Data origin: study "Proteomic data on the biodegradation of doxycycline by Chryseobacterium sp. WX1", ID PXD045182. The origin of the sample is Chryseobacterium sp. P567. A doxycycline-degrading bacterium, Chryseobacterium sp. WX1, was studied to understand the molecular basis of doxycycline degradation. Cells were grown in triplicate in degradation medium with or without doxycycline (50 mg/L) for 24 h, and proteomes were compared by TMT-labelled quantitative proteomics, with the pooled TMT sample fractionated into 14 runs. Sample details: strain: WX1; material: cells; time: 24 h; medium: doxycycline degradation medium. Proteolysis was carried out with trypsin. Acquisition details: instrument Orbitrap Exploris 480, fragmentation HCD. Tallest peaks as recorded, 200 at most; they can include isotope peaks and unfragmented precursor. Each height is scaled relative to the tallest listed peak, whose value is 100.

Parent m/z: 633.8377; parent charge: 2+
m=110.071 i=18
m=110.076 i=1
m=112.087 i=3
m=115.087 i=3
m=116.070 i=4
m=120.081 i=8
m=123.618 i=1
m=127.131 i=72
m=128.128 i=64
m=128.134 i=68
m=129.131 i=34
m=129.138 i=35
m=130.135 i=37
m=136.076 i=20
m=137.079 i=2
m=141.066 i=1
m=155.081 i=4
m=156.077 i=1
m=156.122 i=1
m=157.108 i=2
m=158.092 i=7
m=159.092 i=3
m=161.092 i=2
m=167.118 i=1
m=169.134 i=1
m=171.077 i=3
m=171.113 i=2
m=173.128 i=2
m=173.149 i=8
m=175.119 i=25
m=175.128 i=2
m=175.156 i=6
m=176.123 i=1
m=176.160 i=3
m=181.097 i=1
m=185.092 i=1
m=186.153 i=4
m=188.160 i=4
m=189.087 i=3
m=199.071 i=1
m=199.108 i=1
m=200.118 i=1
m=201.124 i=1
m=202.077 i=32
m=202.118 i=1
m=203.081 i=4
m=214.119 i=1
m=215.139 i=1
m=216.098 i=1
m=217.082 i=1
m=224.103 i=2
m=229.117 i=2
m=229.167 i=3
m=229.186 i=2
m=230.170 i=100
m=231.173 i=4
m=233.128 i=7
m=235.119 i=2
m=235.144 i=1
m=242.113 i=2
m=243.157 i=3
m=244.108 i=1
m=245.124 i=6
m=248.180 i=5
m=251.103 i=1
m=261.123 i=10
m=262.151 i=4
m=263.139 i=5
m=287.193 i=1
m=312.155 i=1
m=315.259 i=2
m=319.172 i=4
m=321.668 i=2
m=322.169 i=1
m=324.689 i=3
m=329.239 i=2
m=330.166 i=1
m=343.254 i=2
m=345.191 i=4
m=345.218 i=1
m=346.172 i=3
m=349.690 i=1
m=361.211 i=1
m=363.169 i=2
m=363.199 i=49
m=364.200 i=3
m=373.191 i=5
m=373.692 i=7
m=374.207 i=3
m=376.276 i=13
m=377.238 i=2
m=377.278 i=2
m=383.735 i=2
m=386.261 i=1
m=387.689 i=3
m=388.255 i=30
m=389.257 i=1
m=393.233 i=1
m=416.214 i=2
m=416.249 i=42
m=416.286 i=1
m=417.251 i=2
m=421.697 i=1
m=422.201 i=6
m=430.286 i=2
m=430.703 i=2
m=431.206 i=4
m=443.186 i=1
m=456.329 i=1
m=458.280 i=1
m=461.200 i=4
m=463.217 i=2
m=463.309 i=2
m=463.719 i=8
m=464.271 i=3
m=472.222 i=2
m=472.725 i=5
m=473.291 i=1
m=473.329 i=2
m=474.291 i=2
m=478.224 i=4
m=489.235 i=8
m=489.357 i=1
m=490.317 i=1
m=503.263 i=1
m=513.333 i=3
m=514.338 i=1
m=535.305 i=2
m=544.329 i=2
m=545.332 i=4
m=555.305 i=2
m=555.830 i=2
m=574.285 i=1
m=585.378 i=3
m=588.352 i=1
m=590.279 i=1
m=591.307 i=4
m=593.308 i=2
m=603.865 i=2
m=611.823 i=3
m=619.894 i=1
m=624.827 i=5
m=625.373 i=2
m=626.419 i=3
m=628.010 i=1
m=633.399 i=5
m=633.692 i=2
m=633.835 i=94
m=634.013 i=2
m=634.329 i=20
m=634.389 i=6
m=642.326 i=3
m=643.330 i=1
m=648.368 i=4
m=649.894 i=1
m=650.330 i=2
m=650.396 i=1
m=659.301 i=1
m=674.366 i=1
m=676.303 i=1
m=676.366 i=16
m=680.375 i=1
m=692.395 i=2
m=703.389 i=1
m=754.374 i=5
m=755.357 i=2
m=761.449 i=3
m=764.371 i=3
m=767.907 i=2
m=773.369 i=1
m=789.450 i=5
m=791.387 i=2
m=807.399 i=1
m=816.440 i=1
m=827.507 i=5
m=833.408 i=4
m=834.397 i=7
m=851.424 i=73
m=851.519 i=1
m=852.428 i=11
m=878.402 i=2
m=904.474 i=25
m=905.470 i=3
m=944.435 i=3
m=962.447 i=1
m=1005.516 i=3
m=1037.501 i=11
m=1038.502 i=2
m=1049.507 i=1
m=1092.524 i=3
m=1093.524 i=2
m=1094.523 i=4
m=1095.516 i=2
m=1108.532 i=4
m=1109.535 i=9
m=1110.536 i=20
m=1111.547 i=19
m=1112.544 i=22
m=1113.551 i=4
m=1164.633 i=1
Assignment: [TMT6plex]-WPYIDTSR (firm, 99%)
Calculated monoisotopic mass: 1265.6607 Da
Error: +0.1 ppm
Cleavages seen: 7 of 7
Observed mass: 1265.661 Da
Peak labels:
| m/z | ion |
|---|---|
| 175.119 | y1 +R |
| 262.151 | y2 +S |
| 363.199 | y3 +T |
| 478.224 | y4 +D |
| 591.307 | y5 +I |
| 754.374 | y6 +Y |
| 851.424 | y7 +P |
| 416.249 | b1 +[TMT6plex]-W |
| 676.366 | b3 +PY |
| 789.450 | b4 +I |
| 904.474 | b5 +D |
| 1005.516 | b6 +T |
| 157.108 | y1-H2O |
| 158.092 | y1-NH3 |
| 245.124 | y2-NH3 |
| 345.191 | y3-H2O |
| 346.172 | y3-NH3 |
| 461.200 | y4-NH3 |
| 574.285 | y5-NH3 |
| 833.408 | y7-H2O |
| 834.397 | y7-NH3 |
| 388.255 | a1 |
| 648.368 | a3 |
| 761.449 | a4 |
| 624.827 | prec-H2O++ |
| 633.835 | prec++ |
| 161.092 | int(TS-CO) |
| 171.077 | int(TS-H2O) |
| 189.087 | int(TS) |
| 199.071 | int(DT-H2O) |
| 201.124 | int(ID-CO) |
| 217.082 | int(DT) |
| 229.117 | int(ID) |
| 233.128 | int(PY-CO) |
| 261.123 | int(PY) |
| 312.155 | int(IDT-H2O) |
| 330.166 | int(IDT) |
| 374.207 | int(PYI) |
| 489.235 | int(PYID) |
| 590.279 | int(PYIDT) |
| 112.087 | immonium R-NH3 |
| 136.076 | immonium Y |
| 159.092 | immonium W |
| 230.170 | whole tag |
| 127.131 | reporter ion |
| 128.128 | reporter ion |
| 128.134 | reporter ion |
| 129.131 | reporter ion |
| 129.138 | reporter ion |
| 130.135 | reporter ion |
| 137.079 | immonium Y iso1 |
| 176.123 | y1 iso1 |
| 231.173 | whole tag iso1 |
| 364.200 | y3 iso1 |
| 389.257 | a1 iso1 |
| 417.251 | b1 iso1 |
| 852.428 | y7 iso1 |
| 905.470 | b5 iso1 |